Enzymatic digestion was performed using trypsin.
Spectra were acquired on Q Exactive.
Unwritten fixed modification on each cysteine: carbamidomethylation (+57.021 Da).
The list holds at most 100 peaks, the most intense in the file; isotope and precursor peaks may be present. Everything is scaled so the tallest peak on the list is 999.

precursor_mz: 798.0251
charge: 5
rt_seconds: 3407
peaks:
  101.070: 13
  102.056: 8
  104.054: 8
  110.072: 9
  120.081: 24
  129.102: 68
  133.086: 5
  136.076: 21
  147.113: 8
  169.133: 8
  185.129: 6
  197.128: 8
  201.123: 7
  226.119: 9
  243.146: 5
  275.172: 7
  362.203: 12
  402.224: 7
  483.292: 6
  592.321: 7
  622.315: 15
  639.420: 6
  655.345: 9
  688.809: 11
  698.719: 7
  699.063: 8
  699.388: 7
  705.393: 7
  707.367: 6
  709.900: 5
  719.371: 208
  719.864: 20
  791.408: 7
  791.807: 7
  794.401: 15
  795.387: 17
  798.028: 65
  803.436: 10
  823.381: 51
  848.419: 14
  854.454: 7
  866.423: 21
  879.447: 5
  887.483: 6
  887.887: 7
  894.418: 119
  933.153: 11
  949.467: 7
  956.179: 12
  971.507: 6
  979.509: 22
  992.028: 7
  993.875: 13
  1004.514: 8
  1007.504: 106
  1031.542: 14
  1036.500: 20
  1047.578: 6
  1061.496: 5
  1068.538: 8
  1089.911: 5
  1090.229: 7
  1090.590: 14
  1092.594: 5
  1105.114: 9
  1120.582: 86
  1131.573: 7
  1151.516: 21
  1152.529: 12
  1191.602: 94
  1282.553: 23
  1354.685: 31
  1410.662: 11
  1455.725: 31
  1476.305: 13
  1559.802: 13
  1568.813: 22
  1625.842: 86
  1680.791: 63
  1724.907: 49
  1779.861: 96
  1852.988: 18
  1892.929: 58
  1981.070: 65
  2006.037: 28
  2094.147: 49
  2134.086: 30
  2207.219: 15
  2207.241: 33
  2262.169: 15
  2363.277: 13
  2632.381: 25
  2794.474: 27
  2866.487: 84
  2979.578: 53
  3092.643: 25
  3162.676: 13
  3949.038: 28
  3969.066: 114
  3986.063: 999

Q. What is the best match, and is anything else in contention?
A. NGQTREHALLAYTLGVKQLIVGVNKMDSTEPPYSQK
Match probability: 0.99

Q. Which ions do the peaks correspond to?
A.
101.070	imm(Q)
102.056	imm(E)
104.054	imm(M)
110.072	imm(H)
129.102	y1-H2O
136.076	imm(Y)
147.113	y1
185.129	int. AL
243.146	int. NK
275.172	y2
362.203	y3
622.315	y5
698.719	b19+++
719.371	y6
795.387	a7
823.381	b7
848.419	y7
854.454	b16-NH3++
866.423	a8
894.418	b8
949.467	y8
956.179	y26+++
979.509	a9
993.875	y27+++
1007.504	b9
1031.542	y28+++
1036.500	y9
1047.578	b19++
1089.911	b30+++
1092.594	a10
1120.582	b10
1131.573	y20++
1151.516	y10
1152.529	y10 isotope
1191.602	b11
1282.553	y11
1354.685	b12
1410.662	y12
1455.725	b13
1568.813	b14
1625.842	b15
1680.791	y15
1724.907	b16
1779.861	y16
1852.988	b17
1892.929	y17
1981.070	b18
2006.037	y18
2094.147	b19
2134.086	y19
2207.219	b20
2262.169	y20
2363.277	b22
2632.381	y24
2866.487	y26
2979.578	y27
3092.643	y28
3986.063	parent